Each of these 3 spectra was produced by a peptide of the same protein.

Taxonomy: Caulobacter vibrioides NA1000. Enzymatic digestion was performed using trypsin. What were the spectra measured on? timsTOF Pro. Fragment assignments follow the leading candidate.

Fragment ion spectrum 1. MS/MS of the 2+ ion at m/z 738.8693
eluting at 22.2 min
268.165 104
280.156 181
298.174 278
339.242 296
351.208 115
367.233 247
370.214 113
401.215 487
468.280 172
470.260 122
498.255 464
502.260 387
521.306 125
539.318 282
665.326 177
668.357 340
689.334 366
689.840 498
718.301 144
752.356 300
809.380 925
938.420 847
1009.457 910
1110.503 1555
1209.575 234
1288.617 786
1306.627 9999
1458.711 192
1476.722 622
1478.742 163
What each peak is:
y3: 401.22
y4: 502.26
y5: 665.33
y6: 752.36
y7: 809.38
y8: 938.42
y9: 1009.46
y10: 1110.50
y11: 1209.58
y12: 1306.63
y13^2: 689.33
b3: 268.17
b4: 367.23
b5: 468.28
b6: 539.32
b7: 668.36
y12-18: 1288.62
b6-18: 521.31
parent: 1476.72
internal PVT: 298.17
internal PVTAE: 498.26
y13^2 13C: 689.84
Proposed peptide: VAPVTAEGSYTPER 0.99

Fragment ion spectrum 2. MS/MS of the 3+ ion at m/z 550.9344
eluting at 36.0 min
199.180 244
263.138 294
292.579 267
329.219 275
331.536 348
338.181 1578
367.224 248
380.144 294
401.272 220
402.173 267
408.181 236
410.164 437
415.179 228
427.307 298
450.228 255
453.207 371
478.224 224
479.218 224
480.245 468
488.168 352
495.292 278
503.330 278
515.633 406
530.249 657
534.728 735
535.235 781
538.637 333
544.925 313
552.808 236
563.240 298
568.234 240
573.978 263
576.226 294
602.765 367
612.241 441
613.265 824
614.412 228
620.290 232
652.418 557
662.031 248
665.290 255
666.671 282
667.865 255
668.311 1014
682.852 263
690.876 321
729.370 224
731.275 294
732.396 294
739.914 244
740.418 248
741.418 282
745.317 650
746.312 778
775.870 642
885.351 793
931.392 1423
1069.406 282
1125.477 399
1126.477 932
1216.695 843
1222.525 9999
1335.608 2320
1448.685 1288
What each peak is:
y2: 338.18
y3: 453.21
y5: 745.32
y6: 931.39
y7^2: 534.73
y8: 1125.48
y8^2: 563.24
y9: 1222.53
y10: 1335.61
y10^2: 668.31
y11: 1448.69
y9-18^2: 602.77
parent-18^3: 544.93
Proposed peptide: TTILPGHWEYDYR 0.99

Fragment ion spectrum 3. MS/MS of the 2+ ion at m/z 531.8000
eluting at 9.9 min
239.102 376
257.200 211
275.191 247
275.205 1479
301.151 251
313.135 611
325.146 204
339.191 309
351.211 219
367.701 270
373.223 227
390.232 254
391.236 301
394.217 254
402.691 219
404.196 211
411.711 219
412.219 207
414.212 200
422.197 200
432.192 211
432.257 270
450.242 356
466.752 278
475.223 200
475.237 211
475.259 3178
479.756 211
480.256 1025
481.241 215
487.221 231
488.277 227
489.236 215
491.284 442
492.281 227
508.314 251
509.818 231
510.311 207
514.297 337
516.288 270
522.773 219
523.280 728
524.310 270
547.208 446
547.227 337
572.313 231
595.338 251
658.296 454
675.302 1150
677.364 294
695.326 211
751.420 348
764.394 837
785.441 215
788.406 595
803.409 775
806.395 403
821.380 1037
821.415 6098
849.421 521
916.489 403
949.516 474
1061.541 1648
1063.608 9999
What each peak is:
y2: 275.21
y3: 390.23
y4: 491.28
y5: 677.36
y5^2: 339.19
y6: 764.39
y7: 821.42
y8: 949.52
y8^2: 475.26
b5: 572.31
b7: 788.41
b8: 916.49
y7-18: 803.41
y7-17^2: 402.69
y8-17^2: 466.75
b8-17^2: 450.24
parent-17^2: 523.28
internal GSWT: 432.19
Proposed peptide: LKGSWTDKK 0.99

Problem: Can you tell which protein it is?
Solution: DUF3617 domain-containing protein (CCNA_00698, A0A0H3C5D3).

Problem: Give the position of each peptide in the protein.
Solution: TTILPGHWEYDYR (47-59), LKGSWTDKK (105-113), VAPVTAEGSYTPER (116-129).

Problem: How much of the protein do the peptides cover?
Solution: 36 of the 165 residues, or 22%.